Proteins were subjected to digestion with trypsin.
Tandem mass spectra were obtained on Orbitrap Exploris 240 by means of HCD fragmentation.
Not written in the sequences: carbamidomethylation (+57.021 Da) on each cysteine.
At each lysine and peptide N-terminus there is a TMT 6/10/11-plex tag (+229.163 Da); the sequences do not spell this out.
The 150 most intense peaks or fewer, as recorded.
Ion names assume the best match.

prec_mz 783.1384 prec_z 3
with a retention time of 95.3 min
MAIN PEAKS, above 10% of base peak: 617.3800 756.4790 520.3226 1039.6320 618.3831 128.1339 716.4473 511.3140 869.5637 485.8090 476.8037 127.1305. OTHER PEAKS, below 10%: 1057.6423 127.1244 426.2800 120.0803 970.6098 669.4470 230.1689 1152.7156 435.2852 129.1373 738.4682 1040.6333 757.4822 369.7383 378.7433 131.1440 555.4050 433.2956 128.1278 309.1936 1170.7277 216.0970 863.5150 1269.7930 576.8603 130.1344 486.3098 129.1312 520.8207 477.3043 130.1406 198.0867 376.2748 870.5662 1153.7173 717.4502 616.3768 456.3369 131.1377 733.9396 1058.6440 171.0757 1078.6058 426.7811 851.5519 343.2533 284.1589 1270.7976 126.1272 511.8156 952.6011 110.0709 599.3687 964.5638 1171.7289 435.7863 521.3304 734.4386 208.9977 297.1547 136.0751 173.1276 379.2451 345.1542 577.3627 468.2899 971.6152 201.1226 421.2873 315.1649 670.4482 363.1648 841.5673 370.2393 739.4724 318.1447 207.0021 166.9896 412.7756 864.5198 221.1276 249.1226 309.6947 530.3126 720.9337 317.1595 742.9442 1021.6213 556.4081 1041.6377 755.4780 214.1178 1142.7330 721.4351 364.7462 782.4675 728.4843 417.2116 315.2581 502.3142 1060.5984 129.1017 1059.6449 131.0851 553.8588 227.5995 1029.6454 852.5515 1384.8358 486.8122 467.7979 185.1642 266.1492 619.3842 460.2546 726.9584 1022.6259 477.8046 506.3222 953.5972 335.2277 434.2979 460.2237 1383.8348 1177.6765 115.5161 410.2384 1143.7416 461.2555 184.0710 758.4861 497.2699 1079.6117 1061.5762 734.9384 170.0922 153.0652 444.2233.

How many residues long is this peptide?
Length: 18 residues.

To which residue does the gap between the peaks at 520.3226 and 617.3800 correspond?
A difference of 97.0574 is observed; it matches proline (P), residue mass 97.0528.

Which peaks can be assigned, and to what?
376.2748 y1 +K; 433.2956 y2 +G; 520.3226 y3 +S; 617.3800 y4 +P; 309.1936 y4++; 716.4473 y5 +V; 863.5150 y6 +F; 964.5638 y7 +T; 1078.6058 y8 +N; 1177.6765 y9 +V; 343.2533 b1 +I; 456.3369 b2 +L; 555.4050 b3 +V; 669.4470 b4 +N; 756.4790 b5 +S; 869.5637 b6 +I; 970.6098 b7 +T; 1057.6423 b8 +S; 1170.7277 b9 +L; 1269.7930 b10 +V; 1383.8348 b11 +N; 502.3142 y3-H2O; 599.3687 y4-H2O; 1060.5984 y8-H2O; 1061.5762 y8-NH3; 738.4682 b5-H2O; 851.5519 b6-H2O; 952.6011 b7-H2O; 1039.6320 b8-H2O; 1152.7156 b9-H2O; 315.2581 a1; 728.4843 a5; 841.5673 a6; 1029.6454 a8; 1142.7330 a9; 173.1276 SI-CO internal; 198.0867 NT-H2O internal; 201.1226 SI internal; 214.1178 VN internal; 216.0970 NT internal; 221.1276 TF-CO internal; 249.1226 TF internal; 266.1492 VPS-H2O internal; 284.1589 VPS internal; 297.1547 NSI-H2O internal; 315.1649 NSI internal; 345.1542 NTF-H2O internal; 363.1648 NTF internal; 120.0803 immonium F; 230.1689 intact tag; 126.1272 reporter ion; 127.1244 reporter ion; 127.1305 reporter ion; 128.1278 reporter ion; 128.1339 reporter ion; 129.1312 reporter ion; 129.1373 reporter ion; 130.1344 reporter ion; 130.1406 reporter ion; 131.1377 reporter ion; 131.1440 reporter ion; 309.6947 y4++ M+1; 434.2979 y2 M+1; 521.3304 y3 M+1; 556.4081 b3 M+1; 618.3831 y4 M+1; 619.3842 y4 M+2; 670.4482 b4 M+1; 717.4502 y5 M+1; 739.4724 b5-H2O M+1; 757.4822 b5 M+1; 758.4861 b5 M+2; 852.5515 b6-H2O M+1; 864.5198 y6 M+1; 870.5662 b6 M+1; 953.5972 b7-H2O M+1; 971.6152 b7 M+1; 1040.6333 b8-H2O M+1; 1041.6377 b8-H2O M+2; 1058.6440 b8 M+1; 1059.6449 b8 M+2; 1079.6117 y8 M+1; 1143.7416 a9 M+1; 1153.7173 b9-H2O M+1; 1171.7289 b9 M+1; 1270.7976 b10 M+1; 1384.8358 b11 M+1

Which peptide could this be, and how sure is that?
* ILVNSITSLVNTFVPSGK - 99%

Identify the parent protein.
Acid ceramidase (Asah1, Q9WV54), residues 74 to 91.

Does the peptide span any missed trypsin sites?
Missed sites: 0.

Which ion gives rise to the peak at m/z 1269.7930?
m/z 1269.7930 corresponds to b10, i.e. the first 10 residues (ILVNSITSLV), charge 1+.

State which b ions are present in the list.
b1, b2, b3, b4, b5, b6, b7, b8, b9, b10 and b11.